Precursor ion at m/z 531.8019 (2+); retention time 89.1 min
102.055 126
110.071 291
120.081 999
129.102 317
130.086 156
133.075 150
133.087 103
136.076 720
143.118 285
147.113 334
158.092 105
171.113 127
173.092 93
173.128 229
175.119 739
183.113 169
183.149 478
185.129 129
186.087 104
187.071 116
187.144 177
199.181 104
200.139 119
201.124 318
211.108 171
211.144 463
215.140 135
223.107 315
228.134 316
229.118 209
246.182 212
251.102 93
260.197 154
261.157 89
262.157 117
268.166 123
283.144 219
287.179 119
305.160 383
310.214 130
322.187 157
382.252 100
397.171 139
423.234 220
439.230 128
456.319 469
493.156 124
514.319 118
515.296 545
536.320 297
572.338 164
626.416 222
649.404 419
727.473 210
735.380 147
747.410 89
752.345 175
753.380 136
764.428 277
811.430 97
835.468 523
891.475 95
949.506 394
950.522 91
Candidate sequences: {"INADIITFR": "99%"}
Formula: C48H79N13O14
Bond coverage: 8 of 8
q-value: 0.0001
Order not fixed by the main ion series: none
Explained peaks:
ion	m/z
y1	175.119
y2	322.187
y3	423.234
y4	536.320
y5	649.404
y6	764.428
y7	835.468
y8	949.506
b2	228.134
y1-NH3	158.092
y2-NH3	305.160
y6-NH3	747.410
b2-NH3	211.108
b4-NH3	397.171
a2	200.139
imm. F	120.081

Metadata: Proteins were proteolysed with trypsin. Fragmentation by HCD.